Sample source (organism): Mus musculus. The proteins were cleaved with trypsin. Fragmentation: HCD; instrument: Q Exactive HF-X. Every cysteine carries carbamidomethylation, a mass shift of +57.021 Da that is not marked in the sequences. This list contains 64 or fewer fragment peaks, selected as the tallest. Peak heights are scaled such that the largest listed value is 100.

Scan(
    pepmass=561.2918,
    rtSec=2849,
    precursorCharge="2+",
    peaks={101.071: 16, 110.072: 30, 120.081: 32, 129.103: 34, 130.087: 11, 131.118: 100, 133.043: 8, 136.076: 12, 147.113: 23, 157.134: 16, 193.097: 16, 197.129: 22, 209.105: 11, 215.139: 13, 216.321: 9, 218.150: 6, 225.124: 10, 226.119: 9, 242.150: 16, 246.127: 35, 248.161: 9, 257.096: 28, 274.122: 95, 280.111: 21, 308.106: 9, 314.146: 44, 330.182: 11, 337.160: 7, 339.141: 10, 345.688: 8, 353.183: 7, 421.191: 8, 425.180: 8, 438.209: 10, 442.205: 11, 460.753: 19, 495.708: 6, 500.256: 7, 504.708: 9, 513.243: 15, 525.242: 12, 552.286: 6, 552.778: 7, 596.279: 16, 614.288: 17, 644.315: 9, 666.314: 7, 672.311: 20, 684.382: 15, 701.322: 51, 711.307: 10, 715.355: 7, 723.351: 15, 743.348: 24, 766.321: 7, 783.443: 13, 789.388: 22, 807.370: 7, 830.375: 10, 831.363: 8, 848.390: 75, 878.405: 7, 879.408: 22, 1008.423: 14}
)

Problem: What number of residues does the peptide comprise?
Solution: It has 10 residues.

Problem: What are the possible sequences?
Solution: NSHVFFATAK, almost certain

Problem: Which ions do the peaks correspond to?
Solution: {"y(1)-H2O": 129.10, "F immonium": 120.08, "H immonium": 110.07, "y(1)": 147.11, "y(8) 2+": 460.75, "y(6)": 684.38, "y(7)": 783.44, "y(1)-NH3": 130.09, "b(4)": 438.21, "b(3)": 339.14, "p-NH3 2+": 552.78, "p-H2O 2+": 552.29, "y(2)": 218.15}

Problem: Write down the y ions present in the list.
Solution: y1, y2, y6, y7 and y8.

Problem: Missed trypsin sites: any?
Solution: Zero missed sites.